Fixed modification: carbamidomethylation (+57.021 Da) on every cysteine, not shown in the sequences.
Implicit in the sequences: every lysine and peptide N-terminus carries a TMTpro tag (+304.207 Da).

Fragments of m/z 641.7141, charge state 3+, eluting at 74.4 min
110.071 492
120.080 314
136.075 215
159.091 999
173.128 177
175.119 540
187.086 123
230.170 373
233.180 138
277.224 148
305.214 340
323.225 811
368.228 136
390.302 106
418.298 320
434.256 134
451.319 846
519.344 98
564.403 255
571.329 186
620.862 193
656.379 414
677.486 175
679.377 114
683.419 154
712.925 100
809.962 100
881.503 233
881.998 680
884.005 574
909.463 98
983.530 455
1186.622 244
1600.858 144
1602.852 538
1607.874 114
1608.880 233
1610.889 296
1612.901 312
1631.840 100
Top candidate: KGEW(+31.99)VALNPLR (0.85)
Calculated mass: 1922.1235 Da
Backbone bonds with an ion: 6 of 10
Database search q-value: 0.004
Protein's organism: Homo sapiens
Annotation:
  175.119 y1
  683.419 y6
  1186.622 y10
  571.329 b4++
  620.862 b5++
  656.379 b6++
  712.925 b7++
  368.228 y3-NH3
  983.530 y8-NH3
  809.962 b9-NH3++
  159.091 Imm-W
  305.214 whole tag

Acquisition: Species of origin: Homo sapiens. Peptides were generated by digestion with trypsin. Instrument used: Orbitrap Exploris 480. Fragmentation used: HCD.